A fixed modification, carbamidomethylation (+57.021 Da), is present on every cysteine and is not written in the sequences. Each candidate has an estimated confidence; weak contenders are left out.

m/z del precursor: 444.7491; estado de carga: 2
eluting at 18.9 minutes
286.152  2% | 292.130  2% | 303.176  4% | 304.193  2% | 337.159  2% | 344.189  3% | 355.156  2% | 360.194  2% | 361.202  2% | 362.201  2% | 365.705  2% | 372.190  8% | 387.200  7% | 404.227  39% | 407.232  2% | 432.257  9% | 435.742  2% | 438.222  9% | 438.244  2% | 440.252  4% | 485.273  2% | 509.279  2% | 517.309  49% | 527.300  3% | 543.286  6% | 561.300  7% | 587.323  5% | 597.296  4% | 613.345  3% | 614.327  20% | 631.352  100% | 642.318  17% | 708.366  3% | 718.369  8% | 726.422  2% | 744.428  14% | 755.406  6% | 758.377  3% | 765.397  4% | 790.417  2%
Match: GSINLTGAR
Confidence: 0.99
Mods: none | Intensity explained: 70% | Bond coverage: 5 of 8 | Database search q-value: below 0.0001 | Protein: Membrane protein insertase YidC (yidC, Q576U0) | Protein positions: 106-114 | Protein's organism: Brucella abortus | Order taken from the database: G1-S2, G7-R9
Fragment assignments: 303.176 (y3), 404.227 (y4), 517.309 (y5), 631.352 (y6), 744.428 (y7), 372.190 (b4), 485.273 (b5), 286.152 (y3-NH3), 387.200 (y4-NH3), 613.345 (y6-H2O), 614.327 (y6-NH3), 726.422 (y7-H2O), 407.232 (y8-H2O++), 355.156 (b4-NH3), 435.742 (precursor-H2O++)

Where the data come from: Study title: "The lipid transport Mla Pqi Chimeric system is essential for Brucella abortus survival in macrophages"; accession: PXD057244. Sampled organism(s): Brucella abortus. Protease: trypsin. Acquired on timsTOF Pro.